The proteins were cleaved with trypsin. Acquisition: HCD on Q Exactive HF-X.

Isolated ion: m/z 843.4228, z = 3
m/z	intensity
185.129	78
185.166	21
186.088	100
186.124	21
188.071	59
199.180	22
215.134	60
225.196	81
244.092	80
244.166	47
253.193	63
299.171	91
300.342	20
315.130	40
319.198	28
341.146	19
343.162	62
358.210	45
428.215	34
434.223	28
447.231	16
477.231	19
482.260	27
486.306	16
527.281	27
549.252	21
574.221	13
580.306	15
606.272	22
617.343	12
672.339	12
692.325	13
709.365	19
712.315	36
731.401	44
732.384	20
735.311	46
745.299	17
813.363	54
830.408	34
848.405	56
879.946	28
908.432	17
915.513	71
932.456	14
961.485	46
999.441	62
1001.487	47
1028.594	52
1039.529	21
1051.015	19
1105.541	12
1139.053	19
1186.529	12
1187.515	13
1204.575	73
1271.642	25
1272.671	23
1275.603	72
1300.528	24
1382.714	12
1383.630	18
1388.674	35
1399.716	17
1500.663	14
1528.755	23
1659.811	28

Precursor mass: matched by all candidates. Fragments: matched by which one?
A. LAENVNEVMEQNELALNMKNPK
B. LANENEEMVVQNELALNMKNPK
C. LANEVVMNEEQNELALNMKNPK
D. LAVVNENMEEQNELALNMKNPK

A (LAENVNEVMEQNELALNMKNPK). The b and y ion matches total 18 for A, 13 for B, 16 for C and 11 for D.

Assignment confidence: 99%
Ions assigned: y(2) = 244.17, y(3) = 358.21, y(4) = 486.31, y(5) = 617.34, y(6) = 731.40, y(8) = 915.51, y(9) = 1028.59, y(12) = 1399.72, y(13) = 1528.76, y(14) = 1659.81, y(14) 2+ = 830.41, y(15) 2+ = 879.95, y(17) 2+ = 1001.49, y(18) 2+ = 1051.02, b(2) = 185.13, b(4) = 428.22, b(5) = 527.28, b(13) = 1500.66, y(12)-NH3 = 1382.71, internal ALN = 299.17, internal AEN = 315.13, internal ENV = 343.16